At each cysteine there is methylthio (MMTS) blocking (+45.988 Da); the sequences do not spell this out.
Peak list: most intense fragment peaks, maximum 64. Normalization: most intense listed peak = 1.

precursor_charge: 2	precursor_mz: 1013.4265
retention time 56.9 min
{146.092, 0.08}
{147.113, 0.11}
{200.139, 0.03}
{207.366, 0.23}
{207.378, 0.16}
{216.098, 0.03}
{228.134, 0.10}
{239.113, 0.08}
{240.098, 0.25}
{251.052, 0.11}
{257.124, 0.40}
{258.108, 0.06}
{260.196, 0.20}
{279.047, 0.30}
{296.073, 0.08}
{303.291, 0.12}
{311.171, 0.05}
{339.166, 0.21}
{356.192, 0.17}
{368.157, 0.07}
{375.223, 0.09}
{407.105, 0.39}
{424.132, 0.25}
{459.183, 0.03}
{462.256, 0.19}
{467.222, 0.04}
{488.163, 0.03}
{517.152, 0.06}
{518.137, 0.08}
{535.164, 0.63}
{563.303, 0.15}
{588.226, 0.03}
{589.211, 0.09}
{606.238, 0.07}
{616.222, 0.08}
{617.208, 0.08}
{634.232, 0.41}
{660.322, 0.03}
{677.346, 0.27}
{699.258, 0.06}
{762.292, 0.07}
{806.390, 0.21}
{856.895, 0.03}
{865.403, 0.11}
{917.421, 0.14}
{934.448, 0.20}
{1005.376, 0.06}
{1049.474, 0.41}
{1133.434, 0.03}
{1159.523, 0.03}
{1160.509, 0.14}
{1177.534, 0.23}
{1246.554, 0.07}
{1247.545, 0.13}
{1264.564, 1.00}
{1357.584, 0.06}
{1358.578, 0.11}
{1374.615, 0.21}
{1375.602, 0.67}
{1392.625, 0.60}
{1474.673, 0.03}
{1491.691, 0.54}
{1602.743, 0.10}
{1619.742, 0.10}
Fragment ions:
147.113	y1
260.196	y2
375.223	y3
462.256	y4
563.303	y5
677.346	y6
806.390	y7
934.448	y8
1049.474	y9
1177.534	y10
1264.564	y11
1392.625	y12
1491.691	y13
1619.742	y14
279.047	b2
407.105	b3
535.164	b4
634.232	b5
762.292	b6
660.322	y6-17
917.421	y8-17
1159.523	y10-18
1160.509	y10-17
1246.554	y11-18
1247.545	y11-17
1374.615	y12-18
1375.602	y12-17
1474.673	y13-17
865.403	y15-18^2+
517.152	b4-18
518.137	b4-17
616.222	b5-18
617.208	b5-17
251.052	a2
606.238	a5
200.139	internal QV-28
216.098	internal QS
228.134	internal QV
240.098	internal EQ-18
257.124	internal QQ
258.108	internal EQ
356.192	internal QQV
459.183	internal QSQD
Likeliest peptide: CEQQVQSQDQENTSDLK
Probability correct: 99%
Mods: only the fixed ones
Chemical formula: C78H128N24O35S2
Calculated mass: 2024.8415 Da
Error: -1.5 ppm
Explained intensity: 82%
Backbone bonds with an ion: 15 of 16
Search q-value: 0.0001
Species: Mus musculus
Measured neutral mass: 2024.838 Da
Stretches of unproven order: C1-E2

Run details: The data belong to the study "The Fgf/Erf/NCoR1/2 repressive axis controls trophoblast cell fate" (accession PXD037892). The specimen is from Mus musculus. The sample: strain: TSGFP trophoblast stem cell line; material: trophoblast stem cells; genotype: Tbl1x-3xFlag overexpression; treatment: PD0325901; dose: 3 µM; extract: anti-FLAG co-immunoprecipitation of nuclear extract, on-bead digest; method: Q Exactive HF. Digestion of the proteins employed trypsin. Which fragmentation method? HCD.